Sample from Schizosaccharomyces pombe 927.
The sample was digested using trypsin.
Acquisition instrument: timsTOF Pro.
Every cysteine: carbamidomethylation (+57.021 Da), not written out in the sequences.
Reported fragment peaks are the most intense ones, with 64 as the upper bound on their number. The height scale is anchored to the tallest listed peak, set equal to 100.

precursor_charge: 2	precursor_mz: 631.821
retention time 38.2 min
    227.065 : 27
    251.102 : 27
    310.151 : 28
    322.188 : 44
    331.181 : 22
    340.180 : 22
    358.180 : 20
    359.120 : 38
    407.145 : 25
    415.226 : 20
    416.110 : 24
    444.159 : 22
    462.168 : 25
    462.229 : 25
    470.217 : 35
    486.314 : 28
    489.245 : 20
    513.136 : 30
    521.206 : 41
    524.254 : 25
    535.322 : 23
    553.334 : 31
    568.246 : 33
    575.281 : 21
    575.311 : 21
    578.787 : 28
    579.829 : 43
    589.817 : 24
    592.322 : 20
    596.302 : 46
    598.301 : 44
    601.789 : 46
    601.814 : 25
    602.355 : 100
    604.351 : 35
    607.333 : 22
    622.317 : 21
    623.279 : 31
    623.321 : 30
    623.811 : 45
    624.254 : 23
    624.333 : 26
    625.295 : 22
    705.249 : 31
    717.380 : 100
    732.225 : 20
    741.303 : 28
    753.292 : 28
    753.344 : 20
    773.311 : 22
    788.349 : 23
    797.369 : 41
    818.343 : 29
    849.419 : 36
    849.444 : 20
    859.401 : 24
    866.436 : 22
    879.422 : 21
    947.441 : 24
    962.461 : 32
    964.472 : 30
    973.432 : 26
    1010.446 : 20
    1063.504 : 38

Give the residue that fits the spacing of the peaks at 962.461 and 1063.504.
Taking the difference yields 101.043, in agreement with threonine (T), residue mass 101.048.

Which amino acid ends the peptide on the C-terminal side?
K (lysine).

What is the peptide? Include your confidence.
- AKTNMDADGLVK (high, 99%)

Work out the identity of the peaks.
602.355 (y6), 717.380 (y7), 962.461 (y9), 1063.504 (y10), 596.302 (y11^2), 415.226 (b4), 623.321 (p-NH3^2)

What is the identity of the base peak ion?
The m/z 717.380 peak is y7, meaning the last 7 residues (DADGLVK), charge 1+.

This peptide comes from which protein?
Dihydrolipoyl dehydrogenase, mitochondrial (dld1, O00087), residues 431 to 442.

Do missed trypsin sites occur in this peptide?
1, namely after K2.

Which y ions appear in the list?
y6, y7, y9, y10 and y11.